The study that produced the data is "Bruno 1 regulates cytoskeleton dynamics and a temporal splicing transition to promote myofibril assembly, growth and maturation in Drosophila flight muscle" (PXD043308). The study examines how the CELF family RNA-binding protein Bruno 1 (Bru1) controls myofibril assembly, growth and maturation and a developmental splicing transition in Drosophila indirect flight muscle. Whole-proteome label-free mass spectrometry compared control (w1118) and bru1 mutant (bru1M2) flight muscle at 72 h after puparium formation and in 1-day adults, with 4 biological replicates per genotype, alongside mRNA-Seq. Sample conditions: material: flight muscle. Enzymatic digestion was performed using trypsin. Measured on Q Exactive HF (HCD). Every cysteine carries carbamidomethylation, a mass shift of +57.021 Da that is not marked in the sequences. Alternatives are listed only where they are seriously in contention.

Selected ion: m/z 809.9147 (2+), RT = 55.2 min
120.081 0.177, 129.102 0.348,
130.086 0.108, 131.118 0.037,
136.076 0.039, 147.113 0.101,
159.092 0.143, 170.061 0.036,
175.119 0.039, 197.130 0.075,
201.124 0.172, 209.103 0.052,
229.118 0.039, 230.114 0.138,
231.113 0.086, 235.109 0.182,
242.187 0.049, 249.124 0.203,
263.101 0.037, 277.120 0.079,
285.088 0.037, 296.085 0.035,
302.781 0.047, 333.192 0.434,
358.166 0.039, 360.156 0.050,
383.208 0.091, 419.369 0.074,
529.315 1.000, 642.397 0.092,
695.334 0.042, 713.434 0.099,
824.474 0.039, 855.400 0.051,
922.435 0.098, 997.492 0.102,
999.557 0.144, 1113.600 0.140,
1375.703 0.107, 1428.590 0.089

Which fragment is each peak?
120.08 is Imm-F | 129.10 is y1-H2O | 130.09 is y1-NH3 | 147.11 is y1 | 159.09 is Imm-W | 197.13 is int. PV | 230.11 is int. TQ | 249.12 is a2 | 277.12 is b2 | 333.19 is y2 | 360.16 is b3-H2O | 383.21 is int. PVW | 529.32 is y4 | 642.40 is y5 | 713.43 is y6 | 824.47 is y7-NH3 | 999.56 is y9 | 1113.60 is y10

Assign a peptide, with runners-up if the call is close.
  EFTQNGTQALPVWK - 0.99

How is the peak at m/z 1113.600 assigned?
mz=1113.600; ion=y10; description=the last 10 residues (NGTQALPVWK), charge 1+

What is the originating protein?
RH64870p (Ucp4A, Q9VX14), residues 133 to 146.

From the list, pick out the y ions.
y1, y2, y4, y5, y6, y9 and y10.

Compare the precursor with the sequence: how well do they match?
The deviation from the calculated m/z of 809.9148 is -0.2 ppm.